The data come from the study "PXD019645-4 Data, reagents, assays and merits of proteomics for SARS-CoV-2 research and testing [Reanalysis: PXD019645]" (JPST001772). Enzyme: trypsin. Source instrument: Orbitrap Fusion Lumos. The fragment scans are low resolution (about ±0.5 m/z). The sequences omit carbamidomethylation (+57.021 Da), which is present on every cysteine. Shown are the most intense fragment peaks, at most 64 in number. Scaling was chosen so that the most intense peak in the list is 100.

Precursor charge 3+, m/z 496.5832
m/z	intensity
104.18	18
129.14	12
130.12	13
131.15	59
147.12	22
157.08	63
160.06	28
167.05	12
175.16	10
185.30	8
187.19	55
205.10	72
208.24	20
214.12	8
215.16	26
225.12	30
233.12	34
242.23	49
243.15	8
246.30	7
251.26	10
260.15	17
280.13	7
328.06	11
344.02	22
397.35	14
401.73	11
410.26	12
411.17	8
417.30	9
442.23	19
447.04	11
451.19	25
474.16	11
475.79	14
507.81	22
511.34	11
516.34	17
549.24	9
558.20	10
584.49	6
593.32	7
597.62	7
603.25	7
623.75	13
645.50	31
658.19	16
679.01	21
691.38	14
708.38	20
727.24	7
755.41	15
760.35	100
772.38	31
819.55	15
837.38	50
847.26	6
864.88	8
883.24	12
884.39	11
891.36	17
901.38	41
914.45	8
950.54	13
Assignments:
| m/z | ion |
|---|---|
| 147.12 | y1 +K |
| 260.15 | y2 +L |
| 397.35 | y3 +H |
| 511.34 | y4 +N |
| 658.19 | y5 +M[+15.9949] |
| 772.38 | y6 +N |
| 901.38 | y7 +E |
| 451.19 | y7^2 |
| 507.81 | y8^2 +I |
| 558.20 | y9^2 +T |
| 623.75 | y10^2 +M |
| 187.19 | b3^2 +LQM |
| 474.16 | b4 +T |
| 129.14 | y1-H2O |
| 130.12 | y1-NH3 |
| 679.01 | y11-H2O^2 |
| 225.12 | b2-NH3 |
| 214.12 | a2 |
| 242.23 | b2 or y2-H2O |
| 104.18 | Imm-M |
Likeliest peptide: LQMTIENM[+15.9949]NHLK - 99%
PTMs: oxidation on M8 | Monoisotopic mass: 1486.7272 Da | Error: +0.4 ppm